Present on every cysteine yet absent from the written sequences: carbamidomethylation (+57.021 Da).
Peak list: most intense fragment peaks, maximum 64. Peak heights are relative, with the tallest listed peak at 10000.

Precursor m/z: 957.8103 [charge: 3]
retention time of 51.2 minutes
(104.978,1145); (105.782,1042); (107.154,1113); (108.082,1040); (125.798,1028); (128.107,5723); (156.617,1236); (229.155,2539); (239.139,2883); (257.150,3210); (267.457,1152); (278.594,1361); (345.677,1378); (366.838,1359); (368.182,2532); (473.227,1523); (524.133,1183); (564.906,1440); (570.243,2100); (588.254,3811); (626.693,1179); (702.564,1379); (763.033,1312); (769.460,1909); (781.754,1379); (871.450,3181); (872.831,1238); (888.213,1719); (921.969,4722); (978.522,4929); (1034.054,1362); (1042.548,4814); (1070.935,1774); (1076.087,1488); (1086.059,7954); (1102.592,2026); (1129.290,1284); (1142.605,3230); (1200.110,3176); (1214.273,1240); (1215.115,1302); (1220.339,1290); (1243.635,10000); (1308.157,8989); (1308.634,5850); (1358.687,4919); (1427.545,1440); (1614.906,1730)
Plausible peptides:
1. [+42.0106]-ITESDLSQLTASIRAPSGNEEPCLLK (fairly confident)
Modifications: acetylation on the N-terminus; Calculated monoisotopic mass: 2870.4332 Da; Mass error: -8.4 ppm; Bonds covered: 10 of 25; Protein match: Filamin-C (FLNC, Q14315); Neutral mass: 2870.409 Da; Order not fixed by the main ion series: A11-K26
Ions assigned:
y16²⁺ 871.450
y17²⁺ 921.969
y18²⁺ 978.522
y19²⁺ 1042.548
y20²⁺ 1086.059
y21²⁺ 1142.605
y22²⁺ 1200.110
y23²⁺ 1243.635
y24²⁺ 1308.157
y25²⁺ 1358.687
b2 257.150
b4 473.227
b5 588.254
b2-H2O 239.139
b3-H2O 368.182
b5-H2O 570.243
a1 128.107
a2 229.155

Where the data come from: Source species: Homo sapiens. Proteolysis: trypsin. Fragmentation used: HCD.